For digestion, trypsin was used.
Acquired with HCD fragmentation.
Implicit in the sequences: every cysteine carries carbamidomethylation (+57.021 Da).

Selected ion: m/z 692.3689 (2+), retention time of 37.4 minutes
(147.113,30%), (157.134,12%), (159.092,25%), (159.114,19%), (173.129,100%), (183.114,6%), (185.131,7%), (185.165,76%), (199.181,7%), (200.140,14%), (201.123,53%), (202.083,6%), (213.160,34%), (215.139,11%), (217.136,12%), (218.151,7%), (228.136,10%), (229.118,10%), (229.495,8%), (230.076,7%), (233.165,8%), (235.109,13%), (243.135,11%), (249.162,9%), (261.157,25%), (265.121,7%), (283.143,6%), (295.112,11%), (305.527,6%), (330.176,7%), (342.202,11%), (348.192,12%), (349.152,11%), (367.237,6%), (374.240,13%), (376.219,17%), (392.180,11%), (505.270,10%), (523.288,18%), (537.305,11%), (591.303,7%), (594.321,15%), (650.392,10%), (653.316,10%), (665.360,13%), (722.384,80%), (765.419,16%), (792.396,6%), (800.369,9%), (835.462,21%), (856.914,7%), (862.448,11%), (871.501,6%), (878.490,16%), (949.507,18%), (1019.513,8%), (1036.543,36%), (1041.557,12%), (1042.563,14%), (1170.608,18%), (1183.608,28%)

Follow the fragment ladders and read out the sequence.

The precursor appears at m/z 692.3689 with charge 2+; its neutral mass is 1382.723 Da.

y series from the C-terminal end, starting value H2O + H+ (19.018):
y1 147.113: +128.095 = K
y2 218.151: +71.038 = A
y4 376.219: +158.068 = a gap, perhaps A + S, or G + T
y5 523.288: +147.069 = F
y6 594.321: +71.033 = A
y7 665.360: +71.039 = A
y8 722.384: +57.024 = G
y9 835.462: +113.078 = L/I
y10 949.507: +114.045 = N
y11 1036.543: +87.036 = S
y12 1183.608: +147.065 = F
Gap from the last y ion to MH+: 200.12 = a gap, perhaps L/I + S, or T + V

b series, read from the N-terminus, beginning at a proton (1.007):
b2 201.123: +200.116 = a gap, perhaps L/I + S, or T + V
b3 348.192: +147.069 = F

Together the steps give <gap 200.116>FSNLGAAF<gap 158.068>AK, with each open stretch written as its mass. Leu and Ile weigh the same, so both are written L.

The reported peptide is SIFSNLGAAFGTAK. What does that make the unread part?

200.116: SI, 200.116 by calculation
158.068: GT, 158.069 by calculation
The whole peptide comes to 1382.719 Da, against 1382.723 measured.

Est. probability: 99%
Annotated peaks: 173.129 -> a2, 722.384 -> y8, 201.123 -> b2, 1036.543 -> y11, 147.113 -> y1, 1183.608 -> y12, 835.462 -> y9, 949.507 -> y10, 523.288 -> y5, 376.219 -> y4, 594.321 -> y6, 200.140 -> y2-H2O, 665.360 -> y7, 235.109 -> int(FS), 348.192 -> b3, 349.152 -> int(FSN), 505.270 -> y5-H2O, 228.136 -> int(NL), 1019.513 -> y11-NH3, 218.151 -> y2, 330.176 -> b3-H2O, 202.083 -> int(SN), 183.114 -> b2-H2O